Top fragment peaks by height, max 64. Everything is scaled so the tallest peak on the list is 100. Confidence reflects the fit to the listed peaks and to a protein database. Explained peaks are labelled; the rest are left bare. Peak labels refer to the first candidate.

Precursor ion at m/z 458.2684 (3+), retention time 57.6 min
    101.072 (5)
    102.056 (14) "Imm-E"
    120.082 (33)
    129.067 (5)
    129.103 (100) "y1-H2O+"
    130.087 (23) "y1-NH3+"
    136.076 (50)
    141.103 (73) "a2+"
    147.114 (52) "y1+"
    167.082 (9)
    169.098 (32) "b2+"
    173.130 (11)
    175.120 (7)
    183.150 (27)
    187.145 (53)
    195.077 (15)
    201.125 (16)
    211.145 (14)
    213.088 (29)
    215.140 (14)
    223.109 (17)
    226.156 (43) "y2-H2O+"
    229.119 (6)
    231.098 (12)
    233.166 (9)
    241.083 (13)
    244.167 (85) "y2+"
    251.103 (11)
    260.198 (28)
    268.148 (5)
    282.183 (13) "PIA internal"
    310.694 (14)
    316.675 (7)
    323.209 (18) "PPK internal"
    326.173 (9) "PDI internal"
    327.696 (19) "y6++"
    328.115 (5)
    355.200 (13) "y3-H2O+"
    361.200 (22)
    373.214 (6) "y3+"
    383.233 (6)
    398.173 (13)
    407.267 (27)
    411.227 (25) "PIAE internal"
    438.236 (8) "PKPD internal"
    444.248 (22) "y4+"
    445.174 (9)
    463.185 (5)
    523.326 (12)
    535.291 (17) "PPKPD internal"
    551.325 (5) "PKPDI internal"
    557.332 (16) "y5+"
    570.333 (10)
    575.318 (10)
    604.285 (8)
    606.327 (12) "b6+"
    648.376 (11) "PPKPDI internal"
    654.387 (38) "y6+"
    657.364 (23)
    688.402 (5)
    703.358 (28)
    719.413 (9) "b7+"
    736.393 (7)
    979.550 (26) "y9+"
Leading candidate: APPKPDIPIAEPK
Chance of being right: 99%
Mods: none; Molecular formula: C64H105N15O18; Calculated monoisotopic mass: 1371.7762 Da; Error: +5.2 ppm; Bonds covered: 9 of 12; Species: Candida albicans; Order taken from the database: A1-P2, P3-K4, P5-D6

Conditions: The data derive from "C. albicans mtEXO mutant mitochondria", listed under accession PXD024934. Taxonomy: Candida albicans. Sample details: material: isolated mitochondria; extract: FASP trypsin digest. Enzyme used for proteolysis: trypsin. Instrument used: LTQ Orbitrap Elite. Fragmentation used: HCD.